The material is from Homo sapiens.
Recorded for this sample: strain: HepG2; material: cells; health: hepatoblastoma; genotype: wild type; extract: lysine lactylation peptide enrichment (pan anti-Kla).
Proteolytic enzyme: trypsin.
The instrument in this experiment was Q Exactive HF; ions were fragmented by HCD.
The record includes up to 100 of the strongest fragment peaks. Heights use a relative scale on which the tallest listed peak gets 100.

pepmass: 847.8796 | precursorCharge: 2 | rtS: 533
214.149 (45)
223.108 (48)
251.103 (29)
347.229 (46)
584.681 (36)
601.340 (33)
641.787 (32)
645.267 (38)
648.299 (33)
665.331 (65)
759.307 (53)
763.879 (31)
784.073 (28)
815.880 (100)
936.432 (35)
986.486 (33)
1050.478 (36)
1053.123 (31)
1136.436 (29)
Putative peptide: SYEQHNGVDGNM[Oxidation]K[Lactyl]K (0.35)
Annotation: 223.108 = a(2); 251.103 = b(2); 347.229 = y(2); 645.267 = b(5); 648.299 = y(5)-NH3; 665.331 = y(5); 759.307 = b(6); 815.880 = precursor-CH4SO 2+; 986.486 = y(9)-CH4SO